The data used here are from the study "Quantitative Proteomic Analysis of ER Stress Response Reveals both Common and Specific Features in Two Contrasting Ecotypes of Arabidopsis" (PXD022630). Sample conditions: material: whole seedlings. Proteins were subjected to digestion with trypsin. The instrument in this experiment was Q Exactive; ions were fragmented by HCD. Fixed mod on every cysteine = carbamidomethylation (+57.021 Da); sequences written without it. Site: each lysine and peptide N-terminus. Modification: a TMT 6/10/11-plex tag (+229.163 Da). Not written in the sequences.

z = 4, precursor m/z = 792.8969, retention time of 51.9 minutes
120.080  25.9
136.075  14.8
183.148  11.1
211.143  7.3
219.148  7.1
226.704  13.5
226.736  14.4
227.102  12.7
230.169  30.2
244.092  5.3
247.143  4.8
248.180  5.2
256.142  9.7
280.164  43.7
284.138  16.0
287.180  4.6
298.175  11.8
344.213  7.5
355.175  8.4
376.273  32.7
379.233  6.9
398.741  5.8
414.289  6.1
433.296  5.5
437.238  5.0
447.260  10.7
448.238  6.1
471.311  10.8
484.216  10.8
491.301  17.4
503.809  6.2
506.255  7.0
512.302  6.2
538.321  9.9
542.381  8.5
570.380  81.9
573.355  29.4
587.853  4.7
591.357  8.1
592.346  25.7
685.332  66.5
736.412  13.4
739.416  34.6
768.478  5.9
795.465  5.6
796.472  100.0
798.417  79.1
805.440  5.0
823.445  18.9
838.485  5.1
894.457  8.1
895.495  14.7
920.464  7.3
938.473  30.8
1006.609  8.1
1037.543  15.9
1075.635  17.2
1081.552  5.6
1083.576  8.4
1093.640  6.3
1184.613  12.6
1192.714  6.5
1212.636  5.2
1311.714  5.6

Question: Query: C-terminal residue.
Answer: Lysine [K].

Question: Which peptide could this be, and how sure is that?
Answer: NPEDIPWAEAGADYVVESTGVFTDK
Confidence: very strong

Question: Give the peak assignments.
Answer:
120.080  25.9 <imm. F>
136.075  14.8 <imm. Y>
183.148  11.1 <unassigned>
211.143  7.3 <unassigned>
219.148  7.1 <unassigned>
226.704  13.5 <unassigned>
226.736  14.4 <unassigned>
227.102  12.7 <unassigned>
230.169  30.2 <cleaved tag>
244.092  5.3 <internal GAD>
247.143  4.8 <unassigned>
248.180  5.2 <unassigned>
256.142  9.7 <unassigned>
280.164  43.7 <unassigned>
284.138  16.0 <unassigned>
287.180  4.6 <unassigned>
298.175  11.8 <unassigned>
344.213  7.5 <b1>
355.175  8.4 <internal PWA>
376.273  32.7 <y1>
379.233  6.9 <unassigned>
398.741  5.8 <unassigned>
414.289  6.1 <unassigned>
433.296  5.5 <unassigned>
437.238  5.0 <unassigned>
447.260  10.7 <unassigned>
448.238  6.1 <unassigned>
471.311  10.8 <unassigned>
484.216  10.8 <internal PWAE>
491.301  17.4 <y2>
503.809  6.2 <unassigned>
506.255  7.0 <unassigned>
512.302  6.2 <unassigned>
538.321  9.9 <unassigned>
542.381  8.5 <unassigned>
570.380  81.9 <unassigned>
573.355  29.4 <unassigned>
587.853  4.7 <unassigned>
591.357  8.1 <unassigned>
592.346  25.7 <y3>
685.332  66.5 <b4>
736.412  13.4 <unassigned>
739.416  34.6 <y4>
768.478  5.9 <unassigned>
795.465  5.6 <unassigned>
796.472  100.0 <unassigned>
798.417  79.1 <b5>
805.440  5.0 <unassigned>
823.445  18.9 <unassigned>
838.485  5.1 <y5>
894.457  8.1 <unassigned>
895.495  14.7 <unassigned>
920.464  7.3 <unassigned>
938.473  30.8 <unassigned>
1006.609  8.1 <unassigned>
1037.543  15.9 <unassigned>
1075.635  17.2 <unassigned>
1081.552  5.6 <b7>
1083.576  8.4 <y8>
1093.640  6.3 <unassigned>
1184.613  12.6 <unassigned>
1192.714  6.5 <unassigned>
1212.636  5.2 <y9>
1311.714  5.6 <y10>

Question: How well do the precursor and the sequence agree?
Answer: Theory gives m/z 792.8999; the error is then -3.8 ppm.

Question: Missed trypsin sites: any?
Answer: The peptide contains none.

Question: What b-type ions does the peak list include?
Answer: b1, b4, b5 and b7.